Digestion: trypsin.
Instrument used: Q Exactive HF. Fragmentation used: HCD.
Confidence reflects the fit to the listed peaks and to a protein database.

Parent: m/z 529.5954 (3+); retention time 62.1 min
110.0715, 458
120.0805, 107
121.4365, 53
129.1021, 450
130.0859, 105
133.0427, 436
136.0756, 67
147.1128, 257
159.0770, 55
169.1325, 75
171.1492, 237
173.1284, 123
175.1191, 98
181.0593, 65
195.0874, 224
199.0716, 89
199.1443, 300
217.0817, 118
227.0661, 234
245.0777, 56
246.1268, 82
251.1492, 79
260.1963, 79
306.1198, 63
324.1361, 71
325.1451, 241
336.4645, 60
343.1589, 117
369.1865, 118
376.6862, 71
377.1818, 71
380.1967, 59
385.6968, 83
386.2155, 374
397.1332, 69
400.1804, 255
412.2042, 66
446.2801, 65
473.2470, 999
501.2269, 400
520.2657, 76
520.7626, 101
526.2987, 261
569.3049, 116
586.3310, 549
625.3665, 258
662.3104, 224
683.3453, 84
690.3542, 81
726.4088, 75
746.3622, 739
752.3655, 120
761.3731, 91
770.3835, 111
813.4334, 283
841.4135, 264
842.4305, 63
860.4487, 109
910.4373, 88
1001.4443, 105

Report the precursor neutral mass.
Taking the proton mass 1.00728 off the m/z and then multiplying by 3 gives 1585.764 Da.

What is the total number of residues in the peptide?
The peptide is 14 residues long.

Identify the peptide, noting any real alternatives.
1. SERPVNSAC[Carbamidomethyl]ISPNR, probability 99%

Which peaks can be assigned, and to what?
m/z 133.0427: immonium C(cam)
m/z 159.0770: internal SA
m/z 175.1191: y1
m/z 199.0716: b2-H2O
m/z 217.0817: b2
m/z 369.1865: y3-NH3
m/z 376.6862: b7-H2O++
m/z 377.1818: b7-NH3++
m/z 385.6968: b7++
m/z 386.2155: y3
m/z 412.2042: b8-H2O++
m/z 473.2470: y4
m/z 501.2269: b9++
m/z 569.3049: b5
m/z 586.3310: y5
m/z 683.3453: b6
m/z 746.3622: y6
m/z 752.3655: b7-H2O
m/z 770.3835: b7
m/z 841.4135: b8
m/z 1001.4443: b9

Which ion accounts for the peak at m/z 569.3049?
You are looking at b5 at m/z 569.3049, which corresponds to the first 5 residues (SERPV), charge 1+.